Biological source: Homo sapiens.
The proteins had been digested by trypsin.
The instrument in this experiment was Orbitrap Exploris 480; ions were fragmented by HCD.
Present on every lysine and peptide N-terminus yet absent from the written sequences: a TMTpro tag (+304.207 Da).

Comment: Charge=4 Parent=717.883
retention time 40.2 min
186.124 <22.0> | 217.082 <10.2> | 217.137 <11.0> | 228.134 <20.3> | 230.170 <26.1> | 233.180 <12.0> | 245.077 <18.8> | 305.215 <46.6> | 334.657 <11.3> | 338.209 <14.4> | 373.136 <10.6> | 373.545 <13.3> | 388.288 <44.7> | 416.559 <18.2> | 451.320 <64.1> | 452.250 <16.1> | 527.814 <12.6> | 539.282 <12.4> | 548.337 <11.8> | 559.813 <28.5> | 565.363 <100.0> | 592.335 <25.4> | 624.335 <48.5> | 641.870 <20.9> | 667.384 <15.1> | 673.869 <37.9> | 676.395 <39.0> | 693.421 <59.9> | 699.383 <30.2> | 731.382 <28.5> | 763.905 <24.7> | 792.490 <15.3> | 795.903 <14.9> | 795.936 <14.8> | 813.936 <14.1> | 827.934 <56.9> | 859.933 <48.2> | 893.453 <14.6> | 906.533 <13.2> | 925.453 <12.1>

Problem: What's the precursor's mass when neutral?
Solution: A neutral mass of 2867.503 Da follows from (m/z − 1.00728) × 4.

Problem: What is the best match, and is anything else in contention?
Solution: M[Oxidation]SM[Oxidation]KEVDEQMLNVQNK (0.99)

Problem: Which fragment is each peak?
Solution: 565.36 = y_2, 451.32 = y_1, 693.42 = y_3, 624.34 = b_5^2, 859.93 = b_9^2, 305.22 = intact tag, 676.40 = y_3-NH3, 673.87 = b_6^2, 731.38 = b_7^2, 559.81 = b_4^2, 228.13 = internal-LN, 245.08 = internal-DE, 452.25 = b_1, 792.49 = y_4, 795.90 = b_8^2, 906.53 = y_5, 539.28 = b_2, 925.45 = b_10^2, 548.34 = y_2-NH3, 373.14 = internal-DEQ, 217.08 = internal-DE-CO

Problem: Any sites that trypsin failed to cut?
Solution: 1, C-terminal to K4.

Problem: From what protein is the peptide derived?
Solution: Tubulin beta-4B chain (TUBB4B, P68371), residues 321 to 336; number of other genes with the same peptide: 3.